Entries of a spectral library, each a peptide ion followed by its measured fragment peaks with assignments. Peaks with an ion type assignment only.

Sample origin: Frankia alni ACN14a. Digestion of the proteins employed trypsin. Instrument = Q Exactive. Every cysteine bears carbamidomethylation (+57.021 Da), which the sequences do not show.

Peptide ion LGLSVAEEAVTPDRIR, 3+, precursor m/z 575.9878
-----
143.1181/297 <a_2>;
171.1128/321 <b_2>;
173.1283/62 <internal LS-28>;
175.1194/234 <y_1>;
201.0875/82 <internal AE>;
201.1234/72 <internal LS>;
213.0875/79 <internal PD>;
240.1335/60 <internal GLS-18>;
258.1461/85 <internal GLS>;
284.1960/47 <b_3>;
288.2023/39 <y_2>;
330.1292/56 <internal AEE>;
353.2178/50 <b_4-18>;
401.1651/38 <internal AEEA>;
444.3052/139 <y_3>;
464.2720/145 <y_8(2+)>;
528.7943/147 <y_9(2+)>;
593.3162/172 <y_10(2+)>;
628.8341/659 <y_11(2+)>;
639.3620/72 <y_5-17>;
678.3674/423 <y_12(2+)>;
712.8781/60 <y_13-18(2+)>;
721.8845/999 <y_13(2+)>;
740.4008/92 <y_6-17>;
757.4398/43 <y_6>;
778.4258/225 <y_14(2+)>;
797.9294/42 <y_15-18(2+)>;
806.9368/699 <y_15(2+)>;
839.4798/66 <y_7-17>;
910.5083/49 <y_8-17>
-----
Probability correct: 99%